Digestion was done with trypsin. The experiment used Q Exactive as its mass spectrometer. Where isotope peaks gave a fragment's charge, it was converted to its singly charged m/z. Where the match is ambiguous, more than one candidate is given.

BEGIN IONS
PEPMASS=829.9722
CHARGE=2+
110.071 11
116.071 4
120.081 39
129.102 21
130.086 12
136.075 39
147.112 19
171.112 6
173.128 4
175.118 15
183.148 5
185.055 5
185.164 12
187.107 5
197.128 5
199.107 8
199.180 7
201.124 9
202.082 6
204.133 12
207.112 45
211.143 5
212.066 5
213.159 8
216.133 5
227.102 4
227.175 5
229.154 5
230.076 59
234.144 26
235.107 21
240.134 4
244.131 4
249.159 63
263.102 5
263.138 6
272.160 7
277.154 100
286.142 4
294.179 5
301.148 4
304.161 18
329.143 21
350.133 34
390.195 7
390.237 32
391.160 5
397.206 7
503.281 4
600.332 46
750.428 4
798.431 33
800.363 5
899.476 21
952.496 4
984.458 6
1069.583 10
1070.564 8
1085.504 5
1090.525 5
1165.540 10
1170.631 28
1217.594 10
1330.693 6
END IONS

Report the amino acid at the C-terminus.
K = lysine.

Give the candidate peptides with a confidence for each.
1. YILVTGITPTPLGEGK (confidence 0.99)

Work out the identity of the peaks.
129.102 = y1-H2O, 130.086 = y1-NH3, 136.075 = immonium Y, 147.112 = y1, 171.112 = internal GI, 173.128 = internal VT-CO, 183.148 = internal PL-CO, 185.164 = internal LV-CO, 187.107 = y2-NH3, 199.107 = internal TP, 199.180 = internal IL-CO, 201.124 = internal VT, 204.133 = y2, 211.143 = internal PL, 213.159 = internal LV, 227.175 = internal IL, 249.159 = a2, 272.160 = internal TGI, 277.154 = b2, 390.195 = y4, 390.237 = b3, 397.206 = internal TPTP, 503.281 = y5, 600.332 = y6, 798.431 = y8, 899.476 = y9, 1069.583 = y11, 1170.631 = y12